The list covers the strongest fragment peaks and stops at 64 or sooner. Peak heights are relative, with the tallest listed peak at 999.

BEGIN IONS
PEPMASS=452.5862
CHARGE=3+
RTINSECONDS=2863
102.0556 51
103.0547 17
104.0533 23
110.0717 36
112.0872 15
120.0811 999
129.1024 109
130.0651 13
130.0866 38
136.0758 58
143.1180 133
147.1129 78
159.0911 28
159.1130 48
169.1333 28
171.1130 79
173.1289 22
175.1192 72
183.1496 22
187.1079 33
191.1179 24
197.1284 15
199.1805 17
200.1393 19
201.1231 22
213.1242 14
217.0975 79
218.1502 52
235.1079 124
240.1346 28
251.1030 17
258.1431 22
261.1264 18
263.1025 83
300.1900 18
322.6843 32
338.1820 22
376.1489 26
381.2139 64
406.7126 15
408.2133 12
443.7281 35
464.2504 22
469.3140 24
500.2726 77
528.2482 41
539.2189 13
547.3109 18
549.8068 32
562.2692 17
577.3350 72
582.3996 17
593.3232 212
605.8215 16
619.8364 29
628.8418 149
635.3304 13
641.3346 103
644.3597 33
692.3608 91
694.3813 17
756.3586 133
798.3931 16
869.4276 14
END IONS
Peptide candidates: {"VASVLAYSFSRR": 0.99}
Precursor mass error: +0.8 ppm
Cleavages seen: 7 of 11
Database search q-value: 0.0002
Source protein: Amyloid protein-binding protein 2 (APPBP2, Q92624)
Stretches of unproven order: Y7-R11
Peak annotations:
immonium R-NH3	112.09
immonium F	120.08
immonium Y	136.08
a2	143.12
internal SV-CO	159.11
b2	171.11
y1	175.12
internal SV	187.11
internal AY	235.11
b3-H2O	240.13
internal YS	251.10
b3	258.14
internal SVL	300.19
y6^2+	408.21
y7^2+	443.73
y8^2+	500.27
y4-H2O	547.31
y9^2+	549.81
y10^2+	593.32
y11-H2O^2+	619.84
y11^2+	628.84
y5-NH3	635.33
y6-NH3	798.39
y7-NH3	869.43

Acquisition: Source species: Homo sapiens. The sample: strain: HEK293; material: cell lysate; extract: GFP-Trap affinity pull-down. Peptides were produced with trypsin as the protease. For these measurements the instrument was Q Exactive HF-X and fragmentation was done by HCD.